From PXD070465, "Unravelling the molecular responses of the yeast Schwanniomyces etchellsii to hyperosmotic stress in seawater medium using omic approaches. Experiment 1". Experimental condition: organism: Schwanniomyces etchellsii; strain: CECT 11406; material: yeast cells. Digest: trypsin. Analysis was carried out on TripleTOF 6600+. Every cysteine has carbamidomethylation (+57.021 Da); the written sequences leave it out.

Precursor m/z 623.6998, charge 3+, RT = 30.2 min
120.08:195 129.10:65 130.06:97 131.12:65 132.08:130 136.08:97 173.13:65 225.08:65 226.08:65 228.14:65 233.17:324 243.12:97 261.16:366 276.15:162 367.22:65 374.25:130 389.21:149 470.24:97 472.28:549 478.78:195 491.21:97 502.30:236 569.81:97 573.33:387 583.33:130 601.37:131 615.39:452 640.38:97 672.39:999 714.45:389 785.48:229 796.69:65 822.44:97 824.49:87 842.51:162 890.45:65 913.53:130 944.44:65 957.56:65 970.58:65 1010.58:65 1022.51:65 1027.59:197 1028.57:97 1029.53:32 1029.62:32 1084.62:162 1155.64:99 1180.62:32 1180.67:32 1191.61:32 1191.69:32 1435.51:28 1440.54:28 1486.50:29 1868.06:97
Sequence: IFIQLVQNQIVTPVEK (99%)
Modifications: none
Calculated mass: 1868.0771 Da
Explained intensity: 69%
Bond coverage: 12 of 15
Fragment ions: 120.08: immonium F, 129.10: y1-H2O, 228.14: internal VQ, 233.17: a2, 261.16: b2, 276.15: y2, 374.25: b3, 470.24: internal VQNQ, 472.28: y4, 502.30: b4, 569.81: y10-NH3^2+, 573.33: y5, 615.39: b5, 672.39: y6, 714.45: b6, 785.48: y7, 824.49: b7-H2O, 842.51: b7, 913.53: y8, 1027.59: y9, 1084.62: b9, 1155.64: y10, 1180.67: b10-NH3